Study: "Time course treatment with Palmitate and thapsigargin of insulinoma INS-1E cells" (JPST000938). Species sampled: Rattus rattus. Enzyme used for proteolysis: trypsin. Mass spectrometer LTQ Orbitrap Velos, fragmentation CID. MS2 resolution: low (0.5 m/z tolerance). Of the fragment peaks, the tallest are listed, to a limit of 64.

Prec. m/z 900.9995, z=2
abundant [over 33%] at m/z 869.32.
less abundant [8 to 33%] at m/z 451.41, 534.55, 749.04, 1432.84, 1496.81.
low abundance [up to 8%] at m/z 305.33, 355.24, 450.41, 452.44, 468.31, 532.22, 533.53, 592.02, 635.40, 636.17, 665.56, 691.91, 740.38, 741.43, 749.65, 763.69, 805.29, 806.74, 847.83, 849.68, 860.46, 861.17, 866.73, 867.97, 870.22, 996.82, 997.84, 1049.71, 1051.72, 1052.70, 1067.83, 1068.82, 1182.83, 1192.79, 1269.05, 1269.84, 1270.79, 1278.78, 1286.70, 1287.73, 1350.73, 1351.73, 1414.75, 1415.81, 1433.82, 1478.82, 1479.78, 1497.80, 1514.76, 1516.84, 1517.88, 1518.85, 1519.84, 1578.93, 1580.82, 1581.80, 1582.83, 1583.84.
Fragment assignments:
451.41  y1 +K[+304.2054]
996.82  y3 +LK[+304.2054]
1067.83  y4 +A
1182.83  y5 +D
1269.84  y6 +S
635.40  y6²⁺
1496.81  y8 +NL
749.04  y8²⁺
806.74  y9²⁺ +D
532.22  b4
1350.73  b9
452.44  y1 M+1
997.84  y3 M+1
1068.82  y4 M+1
1270.79  y6 M+1
1351.73  b9 M+1
1497.80  y8 M+1
Matches:
1. [+42.0106]-M[+15.9949]DNLSDALK[+304.2054]K[+304.2054], probability 0.99
Molecular formula: C63[13C]14H133N19[15N]2O25S; Calculated mass: 1799.9913 Da; Precursor error: -3.8 ppm; Share of listed intensity explained: 27%; Source protein: Rap1 GTPase-GDP dissociation stimulator 1 (Rap1gds1, A0A0G2K1D2); Residues: 1-10